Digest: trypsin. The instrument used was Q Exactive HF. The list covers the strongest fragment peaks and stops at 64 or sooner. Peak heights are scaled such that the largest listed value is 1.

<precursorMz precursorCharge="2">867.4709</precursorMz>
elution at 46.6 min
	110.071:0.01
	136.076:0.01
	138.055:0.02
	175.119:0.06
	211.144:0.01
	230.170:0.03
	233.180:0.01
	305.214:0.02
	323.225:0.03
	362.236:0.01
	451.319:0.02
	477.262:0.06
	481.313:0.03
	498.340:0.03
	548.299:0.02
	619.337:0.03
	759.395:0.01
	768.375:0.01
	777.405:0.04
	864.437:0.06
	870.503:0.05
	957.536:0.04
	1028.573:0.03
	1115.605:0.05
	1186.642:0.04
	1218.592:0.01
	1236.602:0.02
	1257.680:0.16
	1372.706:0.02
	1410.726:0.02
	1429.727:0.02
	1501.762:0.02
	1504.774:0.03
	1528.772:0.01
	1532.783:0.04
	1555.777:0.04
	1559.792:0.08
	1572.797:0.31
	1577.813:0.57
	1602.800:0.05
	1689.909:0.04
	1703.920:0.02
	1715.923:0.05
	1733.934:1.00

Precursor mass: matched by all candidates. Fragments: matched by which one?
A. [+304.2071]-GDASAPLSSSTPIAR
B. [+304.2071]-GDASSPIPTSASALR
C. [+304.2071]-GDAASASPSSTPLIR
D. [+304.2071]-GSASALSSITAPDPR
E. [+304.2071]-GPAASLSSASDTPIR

Option C. Matches (b and y ions) = 8 for A, 7 for B, 16 for C, 3 for D and 4 for E.

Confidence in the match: 99%
Peak identities:
175.119: y(1)
305.214: cleaved tag
362.236: b(1)
477.262: b(2)
481.313: y(4)-NH3
498.340: y(4)
548.299: b(3)
619.337: b(4)
759.395: b(6)-H2O
777.405: b(6)
864.437: b(7)
870.503: y(8)
957.536: y(9)
1028.573: y(10)
1115.605: y(11)
1186.642: y(12)
1218.592: b(11)-H2O
1236.602: b(11)
1257.680: y(13)
1372.706: y(14)
1733.934: precursor